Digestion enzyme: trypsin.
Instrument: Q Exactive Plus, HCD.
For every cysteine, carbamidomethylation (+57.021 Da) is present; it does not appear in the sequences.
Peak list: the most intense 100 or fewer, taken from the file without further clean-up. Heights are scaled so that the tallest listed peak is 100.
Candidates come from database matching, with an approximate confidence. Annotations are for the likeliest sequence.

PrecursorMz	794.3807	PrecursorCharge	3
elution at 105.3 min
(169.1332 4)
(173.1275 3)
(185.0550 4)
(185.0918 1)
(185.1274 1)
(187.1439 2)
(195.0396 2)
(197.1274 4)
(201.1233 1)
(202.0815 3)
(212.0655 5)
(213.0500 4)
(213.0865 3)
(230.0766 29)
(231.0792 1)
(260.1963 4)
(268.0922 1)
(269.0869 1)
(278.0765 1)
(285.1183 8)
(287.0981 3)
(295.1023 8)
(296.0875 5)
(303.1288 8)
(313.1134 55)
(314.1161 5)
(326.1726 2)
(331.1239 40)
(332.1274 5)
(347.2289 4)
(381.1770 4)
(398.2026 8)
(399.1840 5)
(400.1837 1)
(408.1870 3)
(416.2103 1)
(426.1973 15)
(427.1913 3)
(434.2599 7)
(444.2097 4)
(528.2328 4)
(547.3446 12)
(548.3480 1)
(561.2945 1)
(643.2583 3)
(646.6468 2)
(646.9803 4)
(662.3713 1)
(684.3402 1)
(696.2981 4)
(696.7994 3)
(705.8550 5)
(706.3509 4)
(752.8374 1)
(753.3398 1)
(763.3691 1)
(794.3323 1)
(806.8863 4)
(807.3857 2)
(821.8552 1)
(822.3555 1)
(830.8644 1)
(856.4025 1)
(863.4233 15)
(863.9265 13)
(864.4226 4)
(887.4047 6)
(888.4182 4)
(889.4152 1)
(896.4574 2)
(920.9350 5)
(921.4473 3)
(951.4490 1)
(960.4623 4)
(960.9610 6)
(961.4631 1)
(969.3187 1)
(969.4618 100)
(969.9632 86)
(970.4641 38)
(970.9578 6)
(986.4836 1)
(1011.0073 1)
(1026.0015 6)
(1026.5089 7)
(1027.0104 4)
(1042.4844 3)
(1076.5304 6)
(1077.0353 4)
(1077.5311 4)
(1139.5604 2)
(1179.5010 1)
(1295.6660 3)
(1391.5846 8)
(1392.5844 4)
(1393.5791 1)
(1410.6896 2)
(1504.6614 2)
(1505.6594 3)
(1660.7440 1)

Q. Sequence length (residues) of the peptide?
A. 21 amino acid residues.

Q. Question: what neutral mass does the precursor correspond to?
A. 2380.120 Da; that is (m/z − 1.00728) times 3.

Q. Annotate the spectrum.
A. 260.20 = y2 +LK, 347.23 = y3 +S, 434.26 = y4 +S, 547.34 = y5 +I, 662.37 = y6 +D, 896.46 = y8 +SF, 1139.56 = y10 +GW, 1295.67 = y11 +R, 1410.69 = y12 +D, 705.86 = y12++, 763.37 = y13++ +D, 806.89 = y14++ +S, 863.42 = y15++ +L, 920.94 = y16++ +D, 969.46 = y17++ +P, 1026.00 = y18++ +L, 684.34 = y18+++, 1076.53 = y19++ +T, 230.08 = b2 +DN, 331.12 = b3 +T, 444.21 = b4 +L, 856.40 = b8, 960.46 = y17-H2O++, 960.96 = y17-NH3++, 212.07 = b2-H2O, 213.05 = b2-NH3, 313.11 = b3-H2O, 426.20 = b4-H2O, 202.08 = a2, 303.13 = a3, 416.21 = a4, 173.13 = int(LS-CO), 185.09 = int(PD-CO), 201.12 = int(LS), 213.09 = int(PD), 326.17 = int(LPD), 528.23 = int(PDLSD), 643.26 = int(PDLSDD), 231.08 = b2 isotope, 314.12 = b3-H2O isotope, 332.13 = b3 isotope, 548.35 = y5 isotope, 706.35 = y12++ isotope, 807.39 = y14++ isotope, 863.93 = y15++ isotope, 864.42 = y15++ 2nd isotope, 961.46 = y17-NH3++ isotope, 969.96 = y17++ isotope, 970.46 = y17++ 2nd isotope, 970.96 = y17++ 3rd isotope, 1026.51 = y18++ isotope, 1027.01 = y18++ 2nd isotope, 1077.04 = y19++ isotope, 1077.53 = y19++ 2nd isotope

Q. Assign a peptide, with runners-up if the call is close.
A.
* DNTLPDLSDDRGWSFDISSLK (confidence 99%)